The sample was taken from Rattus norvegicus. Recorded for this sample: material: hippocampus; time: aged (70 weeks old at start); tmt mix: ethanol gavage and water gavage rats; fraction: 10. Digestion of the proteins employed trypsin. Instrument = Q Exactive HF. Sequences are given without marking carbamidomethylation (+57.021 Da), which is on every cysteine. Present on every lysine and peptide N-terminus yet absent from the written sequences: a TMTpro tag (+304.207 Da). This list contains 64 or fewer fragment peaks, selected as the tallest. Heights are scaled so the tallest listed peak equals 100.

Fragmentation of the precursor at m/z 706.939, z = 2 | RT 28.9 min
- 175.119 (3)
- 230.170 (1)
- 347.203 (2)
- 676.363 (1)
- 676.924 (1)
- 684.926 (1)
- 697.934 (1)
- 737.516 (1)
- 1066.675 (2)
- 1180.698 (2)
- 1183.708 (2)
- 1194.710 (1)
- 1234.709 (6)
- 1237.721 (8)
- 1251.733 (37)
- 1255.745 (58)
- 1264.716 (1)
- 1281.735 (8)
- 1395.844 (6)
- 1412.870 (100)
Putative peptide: KLSEATR (0.90)
Elemental formula: C49[13C]14H111N13[15N]4O18; Intensity explained: 45%; Protein: COP9 signalosome complex subunit 1 (Gps1, P97834); Taxon: Rattus norvegicus; Residues whose order the peaks leave open: L2-E4, A5-T6
Peak labels:
- 175.119 (3) y1
- 230.170 (1) unassigned
- 347.203 (2) y3
- 676.363 (1) y6
- 676.924 (1) unassigned
- 684.926 (1) unassigned
- 697.934 (1) precursor-H2O^2+
- 737.516 (1) b1
- 1066.675 (2) b4
- 1180.698 (2) unassigned
- 1183.708 (2) unassigned
- 1194.710 (1) unassigned
- 1234.709 (6) unassigned
- 1237.721 (8) unassigned
- 1251.733 (37) unassigned
- 1255.745 (58) unassigned
- 1264.716 (1) unassigned
- 1281.735 (8) unassigned
- 1395.844 (6) unassigned
- 1412.870 (100) precursor